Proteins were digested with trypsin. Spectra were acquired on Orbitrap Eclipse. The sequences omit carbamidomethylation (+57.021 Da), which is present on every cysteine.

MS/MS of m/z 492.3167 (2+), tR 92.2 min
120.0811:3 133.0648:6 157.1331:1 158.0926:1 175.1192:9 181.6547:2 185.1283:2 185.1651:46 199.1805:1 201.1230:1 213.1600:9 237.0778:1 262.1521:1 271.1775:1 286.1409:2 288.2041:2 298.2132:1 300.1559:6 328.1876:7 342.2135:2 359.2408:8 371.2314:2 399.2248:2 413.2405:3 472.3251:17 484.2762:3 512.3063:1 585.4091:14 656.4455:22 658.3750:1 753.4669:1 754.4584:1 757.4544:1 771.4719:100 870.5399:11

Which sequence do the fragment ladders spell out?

The precursor, m/z 492.3167 with charge state 2+, has neutral mass 982.619 Da.

The y ions, taken from the C-terminus, build up from water plus a proton (19.018):
y1 175.1192: +156.1014 = R
y2 288.2041: +113.0849 = L/I
y3 359.2408: +71.0367 = A
y4 472.3251: +113.0843 = L/I
y5 585.4091: +113.0840 = L/I
y6 656.4455: +71.0364 = A
y7 771.4719: +115.0264 = D
y8 870.5399: +99.0680 = V
Step from the final y ion to the whole peptide (MH+): 113.09 = L/I

b-ion ladder, read starting at the N-terminus, from a single proton (1.007):
b2 213.1600: +212.1527 = possibly L/I + V
b3 328.1876: +115.0276 = D
b4 399.2248: +71.0372 = A
b5 512.3063: +113.0815 = L/I

The spectrum matches LVDALIALR, whose calculated mass is 982.618 Da. The steps do not tell L from I, so the letters chosen there are not shown by the ladders.

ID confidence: 99%
Fragment ions: {"y7": 771.47, "a2": 185.17, "y6": 656.45, "y4": 472.33, "y5": 585.41, "y8": 870.54, "b2": 213.16, "y1": 175.12, "y3": 359.24, "b3": 328.19, "int(DAL)": 300.16, "int(DALI)": 413.24, "b4": 399.22, "y2": 288.20, "y3-NH3": 342.21, "int(VDA)": 286.14, "int(AL)": 185.13, "a4": 371.23, "y2-NH3": 271.18, "y1-NH3": 158.09, "int(ALI)": 298.21, "y7-H2O": 753.47, "b5": 512.31, "int(AL-CO)": 157.13}